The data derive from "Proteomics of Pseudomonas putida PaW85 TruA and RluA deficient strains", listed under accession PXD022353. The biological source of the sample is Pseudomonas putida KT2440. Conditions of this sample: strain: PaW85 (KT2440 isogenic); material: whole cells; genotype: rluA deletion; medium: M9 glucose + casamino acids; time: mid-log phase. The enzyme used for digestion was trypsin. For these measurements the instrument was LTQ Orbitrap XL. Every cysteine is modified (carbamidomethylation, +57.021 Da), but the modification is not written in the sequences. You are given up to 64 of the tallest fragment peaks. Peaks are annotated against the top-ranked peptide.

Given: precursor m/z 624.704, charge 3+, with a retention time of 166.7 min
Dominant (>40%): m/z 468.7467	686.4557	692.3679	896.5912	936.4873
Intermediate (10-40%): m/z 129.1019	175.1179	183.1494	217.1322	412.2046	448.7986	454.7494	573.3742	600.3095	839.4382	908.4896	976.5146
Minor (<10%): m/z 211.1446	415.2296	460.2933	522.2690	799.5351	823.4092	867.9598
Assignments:
175.1179 → y1
460.2933 → y4
573.3742 → y5
686.4557 → y6
799.5351 → y7
896.5912 → y8
448.7986 → y8++
600.3095 → b5
415.2296 → b7++
976.5146 → b8
Match: LRSQDKTFPILILTAR
Est. probability: 99%
Mods: none; Formula: C85H146N24O23; Matched intensity: 38%; Bond coverage: 8 of 15; Measured neutral mass: 1871.090 Da; Residues whose order the peaks leave open: L1-D5, K6-T7, L13-A15